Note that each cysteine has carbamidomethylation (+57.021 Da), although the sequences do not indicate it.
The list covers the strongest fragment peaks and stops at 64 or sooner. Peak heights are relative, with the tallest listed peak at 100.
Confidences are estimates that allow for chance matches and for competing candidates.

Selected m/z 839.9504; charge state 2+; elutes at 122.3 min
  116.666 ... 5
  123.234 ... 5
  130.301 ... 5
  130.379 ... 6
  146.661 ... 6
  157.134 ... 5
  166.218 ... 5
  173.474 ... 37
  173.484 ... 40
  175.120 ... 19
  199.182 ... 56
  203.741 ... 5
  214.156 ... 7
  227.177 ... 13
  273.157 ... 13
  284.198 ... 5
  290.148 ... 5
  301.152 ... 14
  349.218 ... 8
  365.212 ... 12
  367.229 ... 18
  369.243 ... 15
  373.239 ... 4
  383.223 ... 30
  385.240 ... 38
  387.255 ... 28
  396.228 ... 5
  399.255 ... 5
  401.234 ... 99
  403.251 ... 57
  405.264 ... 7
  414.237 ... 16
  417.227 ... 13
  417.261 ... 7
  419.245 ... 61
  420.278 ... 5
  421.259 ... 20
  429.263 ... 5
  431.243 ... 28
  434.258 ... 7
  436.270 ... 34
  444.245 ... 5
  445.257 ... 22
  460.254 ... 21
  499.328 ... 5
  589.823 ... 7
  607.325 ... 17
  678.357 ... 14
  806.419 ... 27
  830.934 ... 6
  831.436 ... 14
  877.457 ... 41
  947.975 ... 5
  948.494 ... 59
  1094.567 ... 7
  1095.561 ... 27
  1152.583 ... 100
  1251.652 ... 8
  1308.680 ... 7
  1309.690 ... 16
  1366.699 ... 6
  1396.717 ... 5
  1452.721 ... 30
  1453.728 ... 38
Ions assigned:
175.120: y1 +R
290.148: y2 +D
460.254: y4 +GI
607.325: y5 +F
678.357: y6 +A
806.419: y7 +Q
877.457: y8 +A
948.494: y9 +A
1095.561: y10 +F
1152.583: y11 +G
1251.652: y12 +V
1308.680: y13 +G
1452.721: y15 +GS
227.177: b2 +II
284.198: b3 +G
199.182: a2
831.436: parent-NH3^2
301.152: int GSGV
1453.728: y15 13C
Ranked matches:
1. IIGSGVGFAAQAFGIDR	99%
Formula: C76H119N21O22
Theoretical neutral mass: 1677.8839 Da
Error: +1.4 ppm
Matched intensity: 41%
Bonds covered: 14 of 16
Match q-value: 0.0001
Protein match: Aldehyde:ferredoxin oxidoreductase, tungsten-containing (aor, Q72CV4)
Location: 393-409
Observed mass: 1677.886 Da

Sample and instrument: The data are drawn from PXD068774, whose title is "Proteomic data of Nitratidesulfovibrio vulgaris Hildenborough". The sample under study is from Nitratidesulfovibrio vulgaris str. Hildenborough. Conditions of this sample: strain: Hildenborough DSM 644; material: whole cell pellet; treatment: no sulfamethoxazole; dose: 0 µM; medium: hydrogen, acetate, sulfate; time: day 31, late stationary phase; extract: tryptic digest of crude extract. The peptides come from proteins digested with trypsin. Instrument: Orbitrap Fusion (fragmentation by HCD).